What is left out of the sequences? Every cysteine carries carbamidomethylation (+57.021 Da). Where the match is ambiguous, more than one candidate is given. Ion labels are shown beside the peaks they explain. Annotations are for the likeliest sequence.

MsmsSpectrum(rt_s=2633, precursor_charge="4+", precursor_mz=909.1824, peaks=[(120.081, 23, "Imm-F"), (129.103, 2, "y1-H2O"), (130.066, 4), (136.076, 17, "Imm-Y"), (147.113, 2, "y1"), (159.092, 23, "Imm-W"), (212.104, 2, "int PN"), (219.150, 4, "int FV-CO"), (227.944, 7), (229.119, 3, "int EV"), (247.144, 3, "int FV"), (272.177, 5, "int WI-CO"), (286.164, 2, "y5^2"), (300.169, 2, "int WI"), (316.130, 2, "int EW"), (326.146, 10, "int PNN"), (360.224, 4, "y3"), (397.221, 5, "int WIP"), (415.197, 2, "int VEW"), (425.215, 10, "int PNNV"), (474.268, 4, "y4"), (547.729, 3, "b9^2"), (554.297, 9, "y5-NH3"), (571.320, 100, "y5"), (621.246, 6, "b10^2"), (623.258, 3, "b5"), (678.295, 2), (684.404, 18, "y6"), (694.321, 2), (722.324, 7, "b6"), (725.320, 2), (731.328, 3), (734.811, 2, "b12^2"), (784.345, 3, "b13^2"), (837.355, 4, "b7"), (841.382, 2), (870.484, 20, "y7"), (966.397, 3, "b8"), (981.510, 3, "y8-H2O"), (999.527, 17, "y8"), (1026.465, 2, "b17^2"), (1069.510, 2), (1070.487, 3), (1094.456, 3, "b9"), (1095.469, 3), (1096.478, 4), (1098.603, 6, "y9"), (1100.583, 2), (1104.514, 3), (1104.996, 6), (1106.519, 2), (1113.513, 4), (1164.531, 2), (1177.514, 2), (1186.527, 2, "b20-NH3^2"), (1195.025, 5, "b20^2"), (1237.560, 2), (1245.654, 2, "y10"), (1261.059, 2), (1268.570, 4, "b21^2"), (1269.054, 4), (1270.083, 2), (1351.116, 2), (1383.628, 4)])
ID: M[+15.9949]SMKEVDEQM[+15.9949]LNVQNKNSSYFVEWIPNNVK (prob. 60%); or MSM[+15.9949]KEVDEQM[+15.9949]LNVQNKNSSYFVEWIPNNVK (prob. 40%)
Localization is not certain.

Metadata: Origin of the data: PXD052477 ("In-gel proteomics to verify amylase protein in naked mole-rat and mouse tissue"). Species listed for the study: Mus musculus and Heterocephalus glaber. Conditions of this sample: extract: in-gel tryptic digest. Proteolysis was carried out with trypsin. Instrument and fragmentation method: Orbitrap Exploris 480, HCD.